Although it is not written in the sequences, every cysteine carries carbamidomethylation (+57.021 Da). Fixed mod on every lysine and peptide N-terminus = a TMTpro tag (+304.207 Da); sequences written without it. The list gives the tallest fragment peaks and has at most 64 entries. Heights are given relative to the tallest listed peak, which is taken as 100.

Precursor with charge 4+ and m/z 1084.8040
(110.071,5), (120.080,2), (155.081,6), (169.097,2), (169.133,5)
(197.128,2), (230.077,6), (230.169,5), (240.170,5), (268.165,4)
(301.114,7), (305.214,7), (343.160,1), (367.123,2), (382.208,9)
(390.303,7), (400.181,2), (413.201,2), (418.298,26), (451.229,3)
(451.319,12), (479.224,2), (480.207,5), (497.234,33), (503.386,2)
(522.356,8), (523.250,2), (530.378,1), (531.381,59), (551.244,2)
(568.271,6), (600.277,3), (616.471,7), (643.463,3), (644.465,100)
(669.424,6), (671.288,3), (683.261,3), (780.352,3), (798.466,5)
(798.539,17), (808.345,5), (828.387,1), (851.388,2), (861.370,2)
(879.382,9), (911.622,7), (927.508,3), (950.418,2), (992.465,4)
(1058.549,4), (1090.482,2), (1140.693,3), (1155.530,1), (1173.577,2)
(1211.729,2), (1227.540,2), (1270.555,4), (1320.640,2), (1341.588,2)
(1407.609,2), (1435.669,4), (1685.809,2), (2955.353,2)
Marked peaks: 451.32 is y1 +K, 522.36 is y2 +A, 669.42 is y3 +F, 798.47 is y4 +E, 927.51 is y5 +E, 1058.55 is y6 +M, 1173.58 is y7 +D, 1320.64 is y8 +F, 1435.67 is y9 +D, 1685.81 is y11 +HI, 2955.35 is y22, 418.30 is b1 +I, 531.38 is b2 +L, 644.47 is b3 +I, 798.54 is b5 +PG, 911.62 is b6 +I, 1140.69 is b8 +ND, 1211.73 is b9 +A, 390.30 is a1, 503.39 is a2, 616.47 is a3, 155.08 is internal PG, 169.10 is internal AP, 169.13 is internal PV-CO, 197.13 is internal PV, 230.08 is internal ND, 268.17 is internal IPG, 301.11 is internal NDA, 343.16 is internal IND, 382.21 is internal PGIN, 400.18 is internal GIND, 413.20 is internal PVTD, 451.23 is internal EHAL, 497.23 is internal PGIND, 568.27 is internal PGINDA, 671.29 is internal PVTDEE, 110.07 is immonium H, 120.08 is immonium F, 305.21 is intact tag
Possible sequences: {"ILIPGINDAVAPVTDEEHALYDHIDFDMEEFAK": "confident"}
Mods: only the fixed ones | Formula: C184[13C]14H301N41[15N]4O61S | Monoisotopic mass: 4335.1906 Da | Mass error: -0.9 ppm | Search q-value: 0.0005 | Species: Mus musculus | Order taken from the database: P4-G5, N7-D8, V10-A11, P12-D22, H23-I24

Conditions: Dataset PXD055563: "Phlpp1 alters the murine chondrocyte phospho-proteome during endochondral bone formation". Sample organism: Mus musculus. enzyme=trypsin. Measurements were performed with Orbitrap Fusion Lumos as the instrument.